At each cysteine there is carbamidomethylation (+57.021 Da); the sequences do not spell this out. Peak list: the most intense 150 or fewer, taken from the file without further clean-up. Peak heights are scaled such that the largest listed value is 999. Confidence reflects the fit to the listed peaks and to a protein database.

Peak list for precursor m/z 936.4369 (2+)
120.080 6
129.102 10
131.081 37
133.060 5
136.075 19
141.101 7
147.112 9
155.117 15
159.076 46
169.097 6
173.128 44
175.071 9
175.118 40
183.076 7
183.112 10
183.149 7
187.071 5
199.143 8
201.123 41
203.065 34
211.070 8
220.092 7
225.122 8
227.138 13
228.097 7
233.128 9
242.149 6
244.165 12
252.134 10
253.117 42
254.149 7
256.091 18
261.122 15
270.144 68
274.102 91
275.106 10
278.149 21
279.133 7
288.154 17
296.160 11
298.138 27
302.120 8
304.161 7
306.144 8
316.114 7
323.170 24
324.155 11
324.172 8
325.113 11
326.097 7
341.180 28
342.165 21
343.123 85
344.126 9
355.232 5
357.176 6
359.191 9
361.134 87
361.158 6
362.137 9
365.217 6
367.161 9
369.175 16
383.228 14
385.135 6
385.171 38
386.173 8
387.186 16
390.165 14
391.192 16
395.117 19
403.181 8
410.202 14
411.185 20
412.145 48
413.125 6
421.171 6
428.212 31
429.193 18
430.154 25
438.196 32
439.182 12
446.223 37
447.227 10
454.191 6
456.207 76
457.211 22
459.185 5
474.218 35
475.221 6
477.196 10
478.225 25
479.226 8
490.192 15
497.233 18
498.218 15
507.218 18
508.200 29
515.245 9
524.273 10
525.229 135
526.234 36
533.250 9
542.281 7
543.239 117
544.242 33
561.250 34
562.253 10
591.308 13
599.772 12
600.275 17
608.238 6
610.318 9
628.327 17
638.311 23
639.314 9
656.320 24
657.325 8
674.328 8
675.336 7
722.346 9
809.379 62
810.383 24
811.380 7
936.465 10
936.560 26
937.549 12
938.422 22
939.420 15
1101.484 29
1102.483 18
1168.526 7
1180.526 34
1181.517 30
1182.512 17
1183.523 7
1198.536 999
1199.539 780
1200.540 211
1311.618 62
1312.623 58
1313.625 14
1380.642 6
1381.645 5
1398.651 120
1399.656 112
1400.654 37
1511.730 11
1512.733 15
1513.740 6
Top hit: SADSLSIPYESMLSSER
Confidence in the match: 99%
Mods: none
Molecular formula: C78H126N20O31S
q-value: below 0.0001
Observed mass: 1870.859 Da
Assigned peaks:
131.081: a2
136.075: Imm-Y
159.076: b2
173.128: SL-28 internal
175.071: SS internal
175.118: y1
183.112: SL-18 internal
187.071: AD internal
201.123: SL internal
203.065: DS internal
233.128: PY-28 internal
256.091: b3-18
261.122: PY internal
270.144: SLS-18 internal
274.102: b3
275.106: b3 isotope
288.154: SLS internal
304.161: y2
343.123: b4-18
344.126: b4-18 isotope
361.134: b4
362.137: b4 isotope
387.186: ADSL internal
390.165: PYE internal
391.192: y3
403.181: DSLS internal
446.223: a5
447.227: a5 isotope
456.207: b5-18
457.211: b5-18 isotope
474.218: b5
475.221: b5 isotope
477.196: PYES internal
478.225: y4
479.226: y4 isotope
533.250: a6
543.239: b6-18
544.242: b6-18 isotope
561.250: b6
562.253: b6 isotope
591.308: y5
599.772: y10^2+
600.275: y10^2+ isotope
608.238: PYESM internal
674.328: b7
675.336: b7 isotope
722.346: y6
809.379: y7
810.383: y7 isotope
811.380: y7 2nd isotope
938.422: y8
939.420: y8 isotope
1101.484: y9
1102.483: y9 isotope
1180.526: y10-18
1198.536: y10
1199.539: y10 isotope
1200.540: y10 2nd isotope
1311.618: y11
1312.623: y11 isotope
1313.625: y11 2nd isotope
1380.642: y12-18
1381.645: y12-18 isotope
1398.651: y12
1399.656: y12 isotope
1400.654: y12 2nd isotope
1511.730: y13
1512.733: y13 isotope
1513.740: y13 2nd isotope

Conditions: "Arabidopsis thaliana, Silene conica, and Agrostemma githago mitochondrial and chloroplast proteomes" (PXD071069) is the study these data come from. The sample: organism: Arabidopsis thaliana; strain: Col-0; material: purified chloroplasts from rosette leaves; time: about 9 weeks after sowing; medium: potting mix, short day (10 h light); extract: PreOmics iST lysis, S-trap tryptic digest. Protein digestion was performed with trypsin. Measured on Q Exactive HF (HCD).